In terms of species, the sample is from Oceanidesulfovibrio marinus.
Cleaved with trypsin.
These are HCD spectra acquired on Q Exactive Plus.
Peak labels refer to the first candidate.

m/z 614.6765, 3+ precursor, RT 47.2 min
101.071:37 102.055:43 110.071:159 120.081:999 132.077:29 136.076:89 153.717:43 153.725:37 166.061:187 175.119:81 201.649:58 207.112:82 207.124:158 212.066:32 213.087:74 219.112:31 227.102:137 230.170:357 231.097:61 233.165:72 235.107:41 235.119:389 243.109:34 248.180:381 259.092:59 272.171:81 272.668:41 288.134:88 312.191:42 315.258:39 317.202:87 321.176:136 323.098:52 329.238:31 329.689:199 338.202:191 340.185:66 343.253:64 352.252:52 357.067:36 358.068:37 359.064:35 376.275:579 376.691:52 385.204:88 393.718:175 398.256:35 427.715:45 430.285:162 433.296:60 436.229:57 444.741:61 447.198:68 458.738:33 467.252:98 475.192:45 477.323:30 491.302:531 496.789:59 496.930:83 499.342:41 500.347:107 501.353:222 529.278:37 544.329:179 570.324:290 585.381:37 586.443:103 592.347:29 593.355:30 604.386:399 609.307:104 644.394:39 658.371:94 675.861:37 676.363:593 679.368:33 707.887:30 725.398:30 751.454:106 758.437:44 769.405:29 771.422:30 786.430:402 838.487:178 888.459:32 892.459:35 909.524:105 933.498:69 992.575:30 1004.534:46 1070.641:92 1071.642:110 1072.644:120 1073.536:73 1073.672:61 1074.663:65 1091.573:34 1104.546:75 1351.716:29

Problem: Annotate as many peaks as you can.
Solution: 376.275 y(1) | 491.302 y(2) | 604.386 y(3) | 751.454 y(4) | 838.487 y(5) | 909.524 y(6) | 317.202 b(1) | 430.285 b(2) | 544.329 b(3) | 658.371 b(4) | 786.430 b(5) | 933.498 b(6) | 1004.534 b(7) | 1091.573 b(8) | 1351.716 b(10) | 769.405 b(5)-NH3 | 758.437 a(5) | 101.071 Imm-Q | 120.081 Imm-F | 230.170 whole tag

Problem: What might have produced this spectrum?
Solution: [TMT6plex]-SLNNQFASFIDK[TMT6plex] - very strong, 99%

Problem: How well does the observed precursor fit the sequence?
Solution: Against the calculated m/z of 614.6769, the error is -0.7 ppm.

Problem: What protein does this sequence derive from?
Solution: Keratin, type II cytoskeletal 1 (KRT1, P04264, Homo sapiens), residues 186 to 197.